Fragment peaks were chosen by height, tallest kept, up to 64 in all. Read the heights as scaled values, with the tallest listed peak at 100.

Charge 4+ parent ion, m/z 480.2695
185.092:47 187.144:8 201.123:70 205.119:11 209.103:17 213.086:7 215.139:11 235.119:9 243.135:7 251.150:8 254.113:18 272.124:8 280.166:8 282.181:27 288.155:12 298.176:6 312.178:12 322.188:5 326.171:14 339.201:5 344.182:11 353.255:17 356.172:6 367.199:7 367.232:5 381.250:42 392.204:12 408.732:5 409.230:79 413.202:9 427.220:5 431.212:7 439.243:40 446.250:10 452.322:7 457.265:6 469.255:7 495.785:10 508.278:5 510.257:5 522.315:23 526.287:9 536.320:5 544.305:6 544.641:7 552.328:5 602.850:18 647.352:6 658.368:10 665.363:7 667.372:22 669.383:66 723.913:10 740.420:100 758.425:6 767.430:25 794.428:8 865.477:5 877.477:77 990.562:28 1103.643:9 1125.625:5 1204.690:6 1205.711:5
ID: SLSPSIETLLHAFLPHR
Estimated confidence: near certain, 99%
Mods: none; Precursor error: +0.9 ppm; Share of listed intensity explained: 82%; Backbone bonds with an ion: 14 of 16; Protein: Oxidoreductase, short-chain dehydrogenase/reductase family (CT1774, Q8KBL2); Location: 126-142; Organism: Chlorobaculum tepidum; Observed mass: 1917.049 Da
Fragment matches:
312.178  y2
409.230  y3
205.119  y3^2
522.315  y4
669.383  y5
740.420  y6
877.477  y7
439.243  y7^2
990.562  y8
495.785  y8^2
1103.643  y9
552.328  y9^2
1204.690  y10
602.850  y10^2
667.372  y11^2
723.913  y12^2
767.430  y13^2
544.305  y14^3
201.123  b2
288.155  b3
392.204  y3-NH3
658.368  y11-H2O^2
758.425  y13-H2O^2
367.199  b4-H2O
185.092  SP internal
187.144  TL-CO internal
209.103  HA internal
215.139  TL internal
235.119  PH internal
243.135  IE internal
251.150  LH internal
254.113  SPS-H2O internal
272.124  SPS internal
280.166  LSP-H2O internal
298.176  LSP internal
322.188  LHA internal
326.171  IET-H2O internal
344.182  IET internal
356.172  HAF internal
427.220  PSIE internal
431.212  SIET internal
457.265  IETL internal
469.255  LHAF internal
544.641  y14^3 M+1

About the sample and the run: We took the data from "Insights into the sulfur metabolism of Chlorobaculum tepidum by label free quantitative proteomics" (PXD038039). Sample species: Chlorobaculum tepidum TLS. The sample: material: whole cell lysate; time: 40 hours post incubation. Proteins were cut into peptides with trypsin. Tandem mass spectra were obtained by HCD.